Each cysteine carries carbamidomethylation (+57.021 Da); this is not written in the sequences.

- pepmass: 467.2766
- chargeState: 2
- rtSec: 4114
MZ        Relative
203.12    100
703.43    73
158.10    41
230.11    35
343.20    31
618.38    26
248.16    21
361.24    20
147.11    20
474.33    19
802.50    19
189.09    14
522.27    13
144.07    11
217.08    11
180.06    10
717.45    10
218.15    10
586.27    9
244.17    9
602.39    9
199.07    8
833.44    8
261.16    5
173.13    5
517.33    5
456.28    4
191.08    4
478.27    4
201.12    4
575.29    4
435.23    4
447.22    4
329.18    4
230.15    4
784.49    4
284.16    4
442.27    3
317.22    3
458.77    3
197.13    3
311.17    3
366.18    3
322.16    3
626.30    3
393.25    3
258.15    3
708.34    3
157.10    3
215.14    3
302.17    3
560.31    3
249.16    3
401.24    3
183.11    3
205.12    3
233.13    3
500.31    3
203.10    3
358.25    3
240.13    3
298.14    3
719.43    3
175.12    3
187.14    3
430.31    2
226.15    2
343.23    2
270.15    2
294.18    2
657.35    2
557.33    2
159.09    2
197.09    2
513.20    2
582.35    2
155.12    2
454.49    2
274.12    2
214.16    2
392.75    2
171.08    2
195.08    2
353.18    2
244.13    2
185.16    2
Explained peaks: a2 203.12; y6 703.43; internal-TQ 230.11; internal-TQI 343.20; y2 248.16; y3 361.24; y1 147.11; y4 474.33; y7 802.50; y5 602.39; internal-VT-CO 173.13; internal-TQIL 456.28; internal-VT 201.12; internal-VTQ 329.18; y2-H2O 230.15; y7-H2O 784.49; internal-VTQI 442.27; internal-LT-H2O 197.13; internal-VTQ-H2O 311.17; internal-LT 215.14; internal-VT-H2O 183.11; internal-LT-CO 187.14; y3-H2O 343.23; y7-H2O++ 392.75
Match: MVTQILTK
Assignment confidence: 99%
Other candidates: none close
Modifications: none
Elemental formula: C41H76N10O12S
Precursor mass error: +2.3 ppm
Explained intensity: 55%
Backbone bonds with an ion: 7 of 7
From protein: Protein translocase subunit SecA (secA, Q6MR29)
Protein's organism: Bdellovibrio bacteriovorus
Neutral mass: 932.539 Da
Order taken from the database: none
Likely co-fragmented peptide: DTVTSIVAK [z=2] - b2 217.08; y2 218.15; y3 317.22; y5 517.33; y6 618.38; y7 717.45

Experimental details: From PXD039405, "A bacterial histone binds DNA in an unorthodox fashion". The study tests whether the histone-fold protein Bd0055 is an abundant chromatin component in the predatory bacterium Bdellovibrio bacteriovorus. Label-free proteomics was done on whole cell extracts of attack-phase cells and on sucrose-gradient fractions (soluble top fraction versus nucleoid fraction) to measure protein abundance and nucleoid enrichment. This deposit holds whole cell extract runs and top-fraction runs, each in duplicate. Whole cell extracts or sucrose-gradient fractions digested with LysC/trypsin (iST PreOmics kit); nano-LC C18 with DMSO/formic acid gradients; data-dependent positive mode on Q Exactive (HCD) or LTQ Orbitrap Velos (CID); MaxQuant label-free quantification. Conditions of this sample: organism: Bdellovibrio bacteriovorus; material: cells; extract: whole cell extract; method: Q Exactive, HCD, 120 min gradient. Digestion: trypsin. The experiment used HCD for fragmentation.